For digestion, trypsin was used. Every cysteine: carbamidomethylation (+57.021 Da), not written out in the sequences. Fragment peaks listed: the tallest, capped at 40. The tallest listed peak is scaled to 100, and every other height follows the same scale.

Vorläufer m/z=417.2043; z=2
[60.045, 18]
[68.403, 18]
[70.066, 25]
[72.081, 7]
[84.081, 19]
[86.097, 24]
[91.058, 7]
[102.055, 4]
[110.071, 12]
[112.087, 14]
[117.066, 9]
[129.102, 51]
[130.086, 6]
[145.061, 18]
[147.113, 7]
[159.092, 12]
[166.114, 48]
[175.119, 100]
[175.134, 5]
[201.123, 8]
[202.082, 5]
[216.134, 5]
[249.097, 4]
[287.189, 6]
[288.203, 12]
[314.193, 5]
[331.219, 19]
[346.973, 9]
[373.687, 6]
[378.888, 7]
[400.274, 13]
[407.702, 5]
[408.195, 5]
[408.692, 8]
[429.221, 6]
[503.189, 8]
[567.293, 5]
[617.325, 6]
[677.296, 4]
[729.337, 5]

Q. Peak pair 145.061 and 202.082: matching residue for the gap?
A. Difference 57.021, in line with glycine (G) (residue mass 57.021).

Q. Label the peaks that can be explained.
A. 175.119 is y1 +R, 331.219 is y2 +R, 373.687 is y6²⁺, 145.061 is b2 +SG, 202.082 is b3 +G, 503.189 is b5 +WD, 314.193 is y2-NH3, 429.221 is y3-NH3, 729.337 is y6-NH3, 60.045 is a1, 117.066 is a2, 408.195 is precursor-H2O²⁺, 408.692 is precursor-NH3²⁺, 112.087 is immonium R-NH3, 159.092 is immonium W

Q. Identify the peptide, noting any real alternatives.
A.
- SGGWDRR, probability 95%

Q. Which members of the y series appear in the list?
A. y1, y2 and y6.

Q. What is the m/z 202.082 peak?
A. m/z 202.082 represents b3, namely the first 3 residues (SGG), charge 1+.